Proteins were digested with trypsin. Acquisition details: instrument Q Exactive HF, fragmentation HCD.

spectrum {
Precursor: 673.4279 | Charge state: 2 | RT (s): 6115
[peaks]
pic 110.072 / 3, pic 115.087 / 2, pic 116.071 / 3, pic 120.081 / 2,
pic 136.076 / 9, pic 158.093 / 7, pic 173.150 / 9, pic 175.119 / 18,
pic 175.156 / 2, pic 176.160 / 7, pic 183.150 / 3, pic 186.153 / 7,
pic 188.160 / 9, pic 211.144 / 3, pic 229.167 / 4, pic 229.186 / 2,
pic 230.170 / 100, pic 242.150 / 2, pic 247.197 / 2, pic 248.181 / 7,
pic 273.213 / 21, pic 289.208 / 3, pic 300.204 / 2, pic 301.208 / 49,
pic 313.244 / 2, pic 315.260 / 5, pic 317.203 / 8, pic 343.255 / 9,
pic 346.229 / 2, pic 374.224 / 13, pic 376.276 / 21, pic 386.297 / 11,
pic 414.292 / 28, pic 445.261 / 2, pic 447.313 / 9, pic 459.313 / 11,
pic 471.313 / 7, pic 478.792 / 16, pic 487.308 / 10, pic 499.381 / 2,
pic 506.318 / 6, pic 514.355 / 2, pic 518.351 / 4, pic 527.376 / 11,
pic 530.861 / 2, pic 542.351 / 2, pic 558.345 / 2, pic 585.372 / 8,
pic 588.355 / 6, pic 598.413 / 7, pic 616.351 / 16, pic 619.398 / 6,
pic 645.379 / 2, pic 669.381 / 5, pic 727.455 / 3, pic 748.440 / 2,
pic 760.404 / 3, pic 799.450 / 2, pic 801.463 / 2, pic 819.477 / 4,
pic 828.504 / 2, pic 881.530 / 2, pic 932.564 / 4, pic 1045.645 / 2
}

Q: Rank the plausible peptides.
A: (tmt)-AILAETAAK(tmt), confident

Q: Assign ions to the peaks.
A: {"y1": 376.28, "y2": 447.31, "y3": 518.35, "y4": 619.40, "y5": 748.44, "y6": 819.48, "y7": 932.56, "y8": 1045.65, "b1": 301.21, "b2": 414.29, "b3": 527.38, "b4": 598.41, "b5": 727.46, "b6": 828.50, "y6-H2O": 801.46, "b7-H2O": 881.53, "a1": 273.21, "a2": 386.30, "a3": 499.38, "whole tag": 230.17}

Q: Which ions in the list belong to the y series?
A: y1, y2, y3, y4, y5, y6, y7 and y8.

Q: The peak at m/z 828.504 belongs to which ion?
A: m/z: 828.504 | Ion: b6 | Description: the first 6 residues (AILAET), charge 1+

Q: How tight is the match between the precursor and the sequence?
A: A theoretical m/z of 673.4264 puts the error at +2.2 ppm.

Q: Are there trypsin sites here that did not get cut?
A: No missed cleavages.